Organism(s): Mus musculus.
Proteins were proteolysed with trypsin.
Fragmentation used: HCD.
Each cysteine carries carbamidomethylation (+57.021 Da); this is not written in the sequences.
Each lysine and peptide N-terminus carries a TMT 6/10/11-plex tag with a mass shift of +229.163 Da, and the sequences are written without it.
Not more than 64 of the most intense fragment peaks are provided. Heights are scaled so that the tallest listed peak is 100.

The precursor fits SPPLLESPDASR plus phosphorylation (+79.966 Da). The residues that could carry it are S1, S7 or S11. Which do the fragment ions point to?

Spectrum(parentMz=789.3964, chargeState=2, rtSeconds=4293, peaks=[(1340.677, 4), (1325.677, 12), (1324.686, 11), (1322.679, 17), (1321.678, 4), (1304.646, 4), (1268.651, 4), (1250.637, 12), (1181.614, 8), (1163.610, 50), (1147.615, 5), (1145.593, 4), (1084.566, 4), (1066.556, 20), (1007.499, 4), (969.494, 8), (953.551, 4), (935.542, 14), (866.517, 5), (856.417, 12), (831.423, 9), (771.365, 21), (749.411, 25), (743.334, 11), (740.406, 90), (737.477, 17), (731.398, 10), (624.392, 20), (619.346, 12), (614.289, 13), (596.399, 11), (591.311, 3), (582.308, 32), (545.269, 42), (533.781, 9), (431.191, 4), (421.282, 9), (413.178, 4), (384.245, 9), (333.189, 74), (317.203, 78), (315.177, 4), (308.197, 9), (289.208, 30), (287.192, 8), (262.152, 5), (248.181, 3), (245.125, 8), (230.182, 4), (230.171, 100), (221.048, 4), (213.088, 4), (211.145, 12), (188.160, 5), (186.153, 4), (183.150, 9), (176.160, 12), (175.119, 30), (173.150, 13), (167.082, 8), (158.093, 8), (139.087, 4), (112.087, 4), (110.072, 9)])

The site is S7: SPPLLES(ph)PDASR. A modification at S7 accounts for y2 at 262.152, y3 at 333.189 and y5 at 545.269, whereas one at S11 does not. b1 at 317.203, b4 at 624.392 and b5 at 737.477: consistent with S7, not with S1.

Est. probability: 0.99
Fragment assignments:
m/z 175.119: y1 +R
m/z 262.152: y2 +S
m/z 333.189: y3 +A
m/z 545.269: y5 +PD
m/z 317.203: b1 +S
m/z 624.392: b4 +PPL
m/z 737.477: b5 +L
m/z 866.517: b6 +E
m/z 158.093: y1-NH3
m/z 245.125: y2-NH3
m/z 315.177: y3-H2O
m/z 431.191: y4-NH3
m/z 614.289: y6-H3PO4
m/z 743.334: y7-H3PO4
m/z 856.417: y8-H3PO4
m/z 969.494: y9-H3PO4
m/z 1066.556: y10-H3PO4
m/z 533.781: y10-H3PO4++
m/z 1163.610: y11-H3PO4
m/z 582.308: y11-H3PO4++
m/z 935.542: b7-H3PO4
m/z 1147.615: b9-H3PO4
m/z 289.208: a1
m/z 596.399: a4
m/z 740.406: precursor-H3PO4++
m/z 183.150: int. PL-CO
m/z 211.145: int. PL
m/z 213.088: int. PD
m/z 308.197: int. PPL
m/z 421.282: int. PPLL
m/z 112.087: immonium R-NH3
m/z 230.171: tag ion